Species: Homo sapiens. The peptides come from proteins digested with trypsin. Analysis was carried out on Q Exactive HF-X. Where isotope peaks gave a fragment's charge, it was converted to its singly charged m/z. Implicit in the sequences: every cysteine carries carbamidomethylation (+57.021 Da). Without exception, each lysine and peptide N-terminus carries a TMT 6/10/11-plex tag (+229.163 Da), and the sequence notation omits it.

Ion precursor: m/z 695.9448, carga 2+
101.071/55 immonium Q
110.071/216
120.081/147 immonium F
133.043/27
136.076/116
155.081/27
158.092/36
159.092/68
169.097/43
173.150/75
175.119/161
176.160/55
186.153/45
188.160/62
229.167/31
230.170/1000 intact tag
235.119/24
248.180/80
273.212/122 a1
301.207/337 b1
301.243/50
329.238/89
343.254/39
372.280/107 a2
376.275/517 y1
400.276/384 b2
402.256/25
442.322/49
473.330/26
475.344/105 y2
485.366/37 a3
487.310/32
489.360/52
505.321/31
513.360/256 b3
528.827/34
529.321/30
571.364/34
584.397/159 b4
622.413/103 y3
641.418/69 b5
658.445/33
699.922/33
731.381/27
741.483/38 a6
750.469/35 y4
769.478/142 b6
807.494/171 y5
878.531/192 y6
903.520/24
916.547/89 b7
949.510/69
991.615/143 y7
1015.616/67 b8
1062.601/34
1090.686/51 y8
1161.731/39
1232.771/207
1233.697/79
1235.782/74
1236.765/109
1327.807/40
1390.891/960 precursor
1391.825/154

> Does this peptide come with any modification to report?
No, there is none to report.

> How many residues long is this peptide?
Peptide length = 9 residues.

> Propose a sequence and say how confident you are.
#1 AVLAGQFVK (0.99)